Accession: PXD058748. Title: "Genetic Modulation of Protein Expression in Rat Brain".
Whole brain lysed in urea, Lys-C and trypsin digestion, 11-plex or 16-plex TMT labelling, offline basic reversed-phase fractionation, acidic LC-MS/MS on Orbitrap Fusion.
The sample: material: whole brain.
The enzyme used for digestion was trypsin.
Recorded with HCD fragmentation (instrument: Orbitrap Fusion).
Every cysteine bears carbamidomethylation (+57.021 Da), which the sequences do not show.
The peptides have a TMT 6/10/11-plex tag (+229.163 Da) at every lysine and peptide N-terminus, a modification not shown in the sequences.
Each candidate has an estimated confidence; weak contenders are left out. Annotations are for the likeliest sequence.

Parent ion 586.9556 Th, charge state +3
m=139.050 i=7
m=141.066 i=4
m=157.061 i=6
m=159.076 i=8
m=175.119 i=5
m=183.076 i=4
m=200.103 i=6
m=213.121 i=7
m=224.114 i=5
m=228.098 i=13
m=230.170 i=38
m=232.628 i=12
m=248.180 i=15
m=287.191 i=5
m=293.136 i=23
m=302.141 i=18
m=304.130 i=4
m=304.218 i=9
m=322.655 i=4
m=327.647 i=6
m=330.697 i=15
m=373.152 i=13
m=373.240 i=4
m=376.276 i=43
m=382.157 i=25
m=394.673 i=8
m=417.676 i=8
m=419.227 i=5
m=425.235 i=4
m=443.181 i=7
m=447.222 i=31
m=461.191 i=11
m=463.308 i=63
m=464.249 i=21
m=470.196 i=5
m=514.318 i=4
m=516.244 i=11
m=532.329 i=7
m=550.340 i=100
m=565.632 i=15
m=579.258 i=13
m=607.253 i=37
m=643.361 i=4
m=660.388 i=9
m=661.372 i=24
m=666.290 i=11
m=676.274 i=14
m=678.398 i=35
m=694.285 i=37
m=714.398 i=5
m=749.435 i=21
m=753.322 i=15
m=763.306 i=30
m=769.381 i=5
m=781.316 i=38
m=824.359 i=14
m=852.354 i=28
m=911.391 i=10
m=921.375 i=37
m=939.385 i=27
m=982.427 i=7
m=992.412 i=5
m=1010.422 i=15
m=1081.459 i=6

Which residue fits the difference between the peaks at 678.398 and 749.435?
For a gap of 71.037, the match is alanine (A), with residue mass 71.037.

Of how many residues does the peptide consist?
13 residues in total.

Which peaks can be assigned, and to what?
376.276 -> y1 +K; 463.308 -> y2 +S; 550.340 -> y3 +S; 678.398 -> y4 +Q; 749.435 -> y5 +A; 287.191 -> b1 +G; 447.222 -> b2 +C; 607.253 -> b3 +C; 694.285 -> b4 +S; 781.316 -> b5 +S; 852.354 -> b6 +A; 939.385 -> b7 +S; 1010.422 -> b8 +A; 1081.459 -> b9 +A; 532.329 -> y3-H2O; 660.388 -> y4-H2O; 661.372 -> y4-NH3; 330.697 -> y4-H2O++; 676.274 -> b4-H2O; 763.306 -> b5-H2O; 921.375 -> b7-H2O; 992.412 -> b8-H2O; 419.227 -> a2; 579.258 -> a3; 666.290 -> a4; 753.322 -> a5; 824.359 -> a6; 911.391 -> a7; 982.427 -> a8; 141.066 -> internal SA-H2O; 159.076 -> internal SA; 200.103 -> internal AQ; 230.170 -> cleaved tag

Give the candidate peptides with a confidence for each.
GCCSSASAAQSSK
Match probability: 99%
Other candidates: none

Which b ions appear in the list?
b1, b2, b3, b4, b5, b6, b7, b8 and b9.

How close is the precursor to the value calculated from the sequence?
By calculation the m/z is 586.9553, which means an error of +0.4 ppm.

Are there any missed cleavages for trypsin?
Zero.